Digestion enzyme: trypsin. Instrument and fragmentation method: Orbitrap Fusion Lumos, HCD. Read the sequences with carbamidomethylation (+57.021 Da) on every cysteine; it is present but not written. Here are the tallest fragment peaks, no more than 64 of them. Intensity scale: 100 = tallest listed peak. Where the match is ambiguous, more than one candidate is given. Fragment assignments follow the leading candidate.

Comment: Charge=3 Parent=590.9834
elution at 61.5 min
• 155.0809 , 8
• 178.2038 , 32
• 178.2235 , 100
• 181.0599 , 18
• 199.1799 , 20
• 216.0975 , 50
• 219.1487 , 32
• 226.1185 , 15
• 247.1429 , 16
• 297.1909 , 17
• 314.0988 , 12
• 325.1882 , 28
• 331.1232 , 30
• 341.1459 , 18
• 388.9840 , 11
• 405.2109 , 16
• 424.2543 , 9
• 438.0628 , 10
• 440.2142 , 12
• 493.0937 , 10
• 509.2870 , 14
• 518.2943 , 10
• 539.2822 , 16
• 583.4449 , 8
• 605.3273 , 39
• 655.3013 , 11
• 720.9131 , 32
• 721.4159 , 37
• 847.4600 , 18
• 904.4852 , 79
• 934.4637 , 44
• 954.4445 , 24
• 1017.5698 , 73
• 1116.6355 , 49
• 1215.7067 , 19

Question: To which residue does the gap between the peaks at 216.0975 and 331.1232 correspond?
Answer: The separation is 115.0257, consistent with aspartate (D) at residue mass 115.0269.

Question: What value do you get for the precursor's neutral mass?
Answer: The neutral mass is 1769.928 Da, from (m/z − 1.00728) × 3.

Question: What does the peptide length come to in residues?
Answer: Number of residues: 16.

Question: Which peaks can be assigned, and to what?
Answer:
mz,ion
405.21,y3 +TER
518.29,y4 +L
605.33,y5 +S
847.46,y6 +K(+114.04)
904.49,y7 +G
1017.57,y8 +L
509.29,y8++
1116.64,y9 +V
1215.71,y10 +V
720.91,y13++ +PGA
216.10,b2 +SQ
331.12,b3 +D
655.30,b7
314.10,b3-NH3
155.08,internal PG
226.12,internal PGA
325.19,internal PGAV
341.15,internal QDP
424.25,internal PGAVV
721.42,y13++ isotope

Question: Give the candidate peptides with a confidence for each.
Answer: SQDPGAVVLGK(+114.04)SLTER [very high, 99%]

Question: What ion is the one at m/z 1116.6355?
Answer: mz=1116.6355; ion=y9; description=the last 9 residues (VLGKSLTER), charge 1+